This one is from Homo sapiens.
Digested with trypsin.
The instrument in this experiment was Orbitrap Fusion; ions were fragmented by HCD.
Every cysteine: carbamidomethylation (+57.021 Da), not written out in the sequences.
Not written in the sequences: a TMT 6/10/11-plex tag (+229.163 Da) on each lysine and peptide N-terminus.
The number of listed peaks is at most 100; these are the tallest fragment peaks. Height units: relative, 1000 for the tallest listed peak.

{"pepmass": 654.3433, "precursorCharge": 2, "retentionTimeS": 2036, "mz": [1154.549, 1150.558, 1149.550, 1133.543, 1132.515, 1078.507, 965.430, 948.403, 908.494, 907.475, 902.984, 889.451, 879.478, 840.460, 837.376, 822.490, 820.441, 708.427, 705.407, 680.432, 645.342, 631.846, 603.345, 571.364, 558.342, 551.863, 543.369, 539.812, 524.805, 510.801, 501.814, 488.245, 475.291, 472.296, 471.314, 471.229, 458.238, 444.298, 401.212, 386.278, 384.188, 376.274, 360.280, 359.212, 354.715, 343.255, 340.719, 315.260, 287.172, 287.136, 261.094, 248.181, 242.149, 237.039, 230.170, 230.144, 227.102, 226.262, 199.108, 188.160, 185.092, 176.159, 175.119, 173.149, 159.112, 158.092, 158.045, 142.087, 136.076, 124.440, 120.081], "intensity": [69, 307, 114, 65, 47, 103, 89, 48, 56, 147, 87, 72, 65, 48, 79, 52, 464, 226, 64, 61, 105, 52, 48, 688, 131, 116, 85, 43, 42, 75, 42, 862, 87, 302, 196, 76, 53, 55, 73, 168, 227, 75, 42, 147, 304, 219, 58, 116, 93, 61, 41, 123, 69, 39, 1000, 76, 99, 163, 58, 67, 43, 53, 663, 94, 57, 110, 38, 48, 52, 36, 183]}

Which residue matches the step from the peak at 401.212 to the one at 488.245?
The gap equals 87.033 and corresponds to serine (S), which has a residue mass of 87.032.

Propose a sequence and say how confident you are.
LQSFDSPER
Confidence: 99%
Lower-ranked matches: none close

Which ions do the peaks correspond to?
120.081 -> immonium F, 158.092 -> y1-NH3+, 175.119 -> y1+, 230.170 -> tag ion, 287.136 -> y2-NH3+, 315.260 -> a1+, 343.255 -> b1+, 384.188 -> y3-NH3+, 401.212 -> y3+, 471.229 -> y4-NH3+, 471.314 -> b2+, 488.245 -> y4+, 558.342 -> b3+, 645.342 -> p-H2O++, 705.407 -> b4+, 820.441 -> b5+, 837.376 -> y7+, 879.478 -> a6+, 889.451 -> b6-H2O+, 907.475 -> b6+, 948.403 -> y8-NH3+, 965.430 -> y8+

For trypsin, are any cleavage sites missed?
No, none.

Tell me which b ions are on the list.
b1, b2, b3, b4, b5 and b6.

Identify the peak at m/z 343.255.
The identity of the m/z 343.255 peak is b1+: the first residue (L), charge 1+.